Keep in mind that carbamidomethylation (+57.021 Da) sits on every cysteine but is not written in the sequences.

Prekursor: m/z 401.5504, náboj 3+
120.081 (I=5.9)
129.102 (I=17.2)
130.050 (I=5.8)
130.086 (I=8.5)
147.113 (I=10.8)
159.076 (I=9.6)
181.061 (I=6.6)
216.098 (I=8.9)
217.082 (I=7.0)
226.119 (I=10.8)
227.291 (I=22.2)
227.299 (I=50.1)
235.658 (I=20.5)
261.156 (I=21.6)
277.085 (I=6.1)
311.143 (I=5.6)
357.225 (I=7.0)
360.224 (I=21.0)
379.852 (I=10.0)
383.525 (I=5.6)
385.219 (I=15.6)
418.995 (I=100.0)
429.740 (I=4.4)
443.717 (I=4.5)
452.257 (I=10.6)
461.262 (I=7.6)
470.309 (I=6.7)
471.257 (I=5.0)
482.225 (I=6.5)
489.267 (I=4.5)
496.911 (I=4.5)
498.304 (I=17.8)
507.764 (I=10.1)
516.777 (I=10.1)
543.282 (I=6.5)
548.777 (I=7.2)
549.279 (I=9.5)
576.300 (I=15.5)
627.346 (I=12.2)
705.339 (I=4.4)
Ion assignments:
mz,ion
147.113,y1 +K
261.156,y2 +N
360.224,y3 +V
489.267,y4 +E
576.300,y5 +S
705.339,y6 +E
385.219,b3 +VRE
498.304,b4 +L
627.346,b5 +E
129.102,y1-H2O
130.086,y1-NH3
471.257,y4-H2O
543.282,y9-H2O++
120.081,b2-NH3++
357.225,a3
470.309,a4
First choice: VRELESEVNK (99%)
Modified residues: none | Monoisotopic mass: 1201.6303 Da | Error: -0.7 ppm | Backbone bonds with an ion: 7 of 9 | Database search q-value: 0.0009

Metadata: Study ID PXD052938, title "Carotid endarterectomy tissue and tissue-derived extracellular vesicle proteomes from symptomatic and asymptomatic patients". Sample: Homo sapiens. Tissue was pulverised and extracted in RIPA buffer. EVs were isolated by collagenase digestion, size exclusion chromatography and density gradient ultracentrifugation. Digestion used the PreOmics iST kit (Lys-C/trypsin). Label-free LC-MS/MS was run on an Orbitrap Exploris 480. The protein sample was treated with trypsin for digestion. MS instrument: Orbitrap Exploris 480 | fragmentation: HCD.